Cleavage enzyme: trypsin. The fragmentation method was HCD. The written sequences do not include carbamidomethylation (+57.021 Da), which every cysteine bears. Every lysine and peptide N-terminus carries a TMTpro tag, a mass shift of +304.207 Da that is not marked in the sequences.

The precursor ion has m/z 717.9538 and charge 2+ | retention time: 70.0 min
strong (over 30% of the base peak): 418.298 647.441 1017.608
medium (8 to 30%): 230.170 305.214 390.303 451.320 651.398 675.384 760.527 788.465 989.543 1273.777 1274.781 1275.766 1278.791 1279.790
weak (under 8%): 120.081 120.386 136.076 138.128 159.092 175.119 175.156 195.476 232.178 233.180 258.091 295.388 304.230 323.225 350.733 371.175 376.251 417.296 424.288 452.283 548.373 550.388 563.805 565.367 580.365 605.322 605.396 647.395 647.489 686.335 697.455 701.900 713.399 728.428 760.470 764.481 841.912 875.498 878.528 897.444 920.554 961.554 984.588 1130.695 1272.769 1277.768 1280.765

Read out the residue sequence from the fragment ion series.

The precursor ion at m/z 717.9538 carries charge 2+, so its neutral mass is 1433.893 Da.

y series, read from the C-terminus, beginning at water plus a proton (19.018):
y1 451.320: +432.302 = K(+304.21)
y2 550.388: +99.068 = V
y3 647.441: +97.053 = P
y4 760.527: +113.086 = L/I
y5 920.554: +160.027 = C(+57.02)
y6 1017.608: +97.054 = P
Final y -> MH+: 417.29 = L/I with the terminal +304.21

Take a proton (1.007) as the start and read the b series from the N-terminus:
b1 418.298: +417.291 = L/I with the terminal +304.21
b3 675.384: +257.086 = maybe C(+57.02) + P, or E + Q; order not shown
b4 788.465: +113.081 = L/I
b6 984.588: +196.123 = maybe P + V; order not shown
Last b ion to whole peptide (MH+, less water): 432.30 = K(+304.21)

Record: peptide LPCLPVK, matched; mass 1433.893 Da, calculated. The masses do not tell L from I, so that choice is not read from the ladders.

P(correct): 98%
Labelled peaks:
mz,ion
258.09,internal PC
305.21,tag ion
371.18,internal PCL
390.30,a1
418.30,b1
451.32,y1
550.39,y2
647.44,y3
675.38,b3
760.47,a4
760.53,y4
788.47,b4
920.55,y5
984.59,b6
1017.61,y6